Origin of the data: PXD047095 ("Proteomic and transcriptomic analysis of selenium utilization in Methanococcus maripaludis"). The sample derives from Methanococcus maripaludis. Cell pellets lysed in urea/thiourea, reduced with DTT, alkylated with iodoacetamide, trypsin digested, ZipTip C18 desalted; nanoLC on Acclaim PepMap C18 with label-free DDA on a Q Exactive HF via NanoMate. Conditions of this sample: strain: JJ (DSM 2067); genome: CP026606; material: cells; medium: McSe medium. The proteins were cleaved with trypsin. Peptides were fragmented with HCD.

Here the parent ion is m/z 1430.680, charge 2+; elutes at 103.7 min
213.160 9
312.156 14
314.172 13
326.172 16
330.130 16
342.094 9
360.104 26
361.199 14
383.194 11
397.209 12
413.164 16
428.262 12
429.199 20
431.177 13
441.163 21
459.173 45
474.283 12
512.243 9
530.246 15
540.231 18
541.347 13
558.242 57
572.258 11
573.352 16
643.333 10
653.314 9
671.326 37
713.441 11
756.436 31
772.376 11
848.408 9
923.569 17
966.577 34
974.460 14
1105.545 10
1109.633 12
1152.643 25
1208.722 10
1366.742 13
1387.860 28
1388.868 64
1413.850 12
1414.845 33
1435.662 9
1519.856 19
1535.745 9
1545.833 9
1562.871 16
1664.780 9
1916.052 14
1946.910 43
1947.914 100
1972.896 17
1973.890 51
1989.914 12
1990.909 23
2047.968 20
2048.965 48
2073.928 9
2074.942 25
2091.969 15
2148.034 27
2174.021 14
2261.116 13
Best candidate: unassigned